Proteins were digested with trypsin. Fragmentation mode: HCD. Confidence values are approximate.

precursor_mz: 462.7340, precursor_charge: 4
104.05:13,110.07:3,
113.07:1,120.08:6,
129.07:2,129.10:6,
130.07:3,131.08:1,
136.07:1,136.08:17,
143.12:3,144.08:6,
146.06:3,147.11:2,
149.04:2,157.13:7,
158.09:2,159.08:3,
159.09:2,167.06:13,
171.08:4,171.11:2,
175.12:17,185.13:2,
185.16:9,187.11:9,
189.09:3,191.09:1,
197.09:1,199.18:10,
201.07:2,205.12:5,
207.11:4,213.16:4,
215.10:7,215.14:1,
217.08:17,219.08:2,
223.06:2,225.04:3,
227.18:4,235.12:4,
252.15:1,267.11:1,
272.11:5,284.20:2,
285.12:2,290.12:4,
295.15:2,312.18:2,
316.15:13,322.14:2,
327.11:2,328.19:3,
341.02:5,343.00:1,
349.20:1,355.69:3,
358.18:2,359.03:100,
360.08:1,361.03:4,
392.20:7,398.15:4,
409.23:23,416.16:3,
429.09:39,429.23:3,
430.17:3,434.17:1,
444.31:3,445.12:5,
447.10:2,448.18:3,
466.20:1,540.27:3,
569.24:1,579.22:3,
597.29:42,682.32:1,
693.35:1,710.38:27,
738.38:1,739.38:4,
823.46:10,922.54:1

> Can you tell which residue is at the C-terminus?
That is arginine (R).

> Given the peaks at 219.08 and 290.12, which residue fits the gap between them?
With a residue mass of 71.04, alanine (A) matches the gap of 71.04.

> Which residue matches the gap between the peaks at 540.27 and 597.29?
That is a gap of 57.02, so it matches glycine (G) (residue mass 57.02).

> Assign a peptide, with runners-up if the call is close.
#1 MSAYSGITDVIIGMPHR | near certain

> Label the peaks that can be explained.
m/z 104.05: M immonium
m/z 110.07: H immonium
m/z 136.08: Y immonium
m/z 158.09: y1-NH3
m/z 175.12: y1
m/z 191.09: a2
m/z 201.07: b2-H2O
m/z 205.12: y3²⁺
m/z 219.08: b2
m/z 272.11: b3-H2O
m/z 284.20: int(IIG)
m/z 290.12: b3
m/z 295.15: y2-NH3
m/z 312.18: y2
m/z 316.15: int(TDV)
m/z 322.14: int(SAY)
m/z 328.19: int(DVI)
m/z 355.69: y6²⁺
m/z 392.20: y3-NH3
m/z 409.23: y3
m/z 429.23: int(ITDV)
m/z 540.27: y4
m/z 579.22: b6-H2O
m/z 597.29: y5
m/z 693.35: y6-NH3
m/z 710.38: y6
m/z 823.46: y7
m/z 922.54: y8

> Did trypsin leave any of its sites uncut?
None.

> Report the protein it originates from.
2-oxoadipate dehydrogenase complex component E1 (DHTKD1, Q96HY7), residues 208 to 224.